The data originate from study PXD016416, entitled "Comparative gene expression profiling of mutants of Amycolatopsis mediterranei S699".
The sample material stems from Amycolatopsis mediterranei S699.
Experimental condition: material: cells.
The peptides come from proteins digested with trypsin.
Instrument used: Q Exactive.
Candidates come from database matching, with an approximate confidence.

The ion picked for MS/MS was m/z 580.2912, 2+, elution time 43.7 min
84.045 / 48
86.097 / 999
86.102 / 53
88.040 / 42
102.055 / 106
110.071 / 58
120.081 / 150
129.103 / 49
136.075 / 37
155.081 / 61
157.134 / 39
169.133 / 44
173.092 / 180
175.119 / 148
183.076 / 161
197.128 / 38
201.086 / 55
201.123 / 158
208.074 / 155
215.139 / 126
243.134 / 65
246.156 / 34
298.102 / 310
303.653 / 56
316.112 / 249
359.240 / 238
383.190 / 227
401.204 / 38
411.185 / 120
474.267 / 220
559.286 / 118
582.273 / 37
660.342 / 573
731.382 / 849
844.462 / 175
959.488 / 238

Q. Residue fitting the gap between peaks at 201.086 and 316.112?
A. Delta = 115.026; match: aspartate (D) (residue mass 115.027).

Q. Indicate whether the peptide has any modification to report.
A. No modifications to list.

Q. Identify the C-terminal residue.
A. Arginine, i.e. R.

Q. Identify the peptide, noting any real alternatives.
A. EADIAWDLAR - 99%

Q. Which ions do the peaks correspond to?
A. y1 (175.119) | y2 (246.156) | y3 (359.240) | y4 (474.267) | y5 (660.342) | y6 (731.382) | y7 (844.462) | y8 (959.488) | b2 (201.086) | b3 (316.112) | b2-H2O (183.076) | b3-H2O (298.102) | b4-H2O (411.185) | a1 (102.055) | a2 (173.092) | imm E-H2O (84.045) | imm L/I (86.097) | imm D (88.040)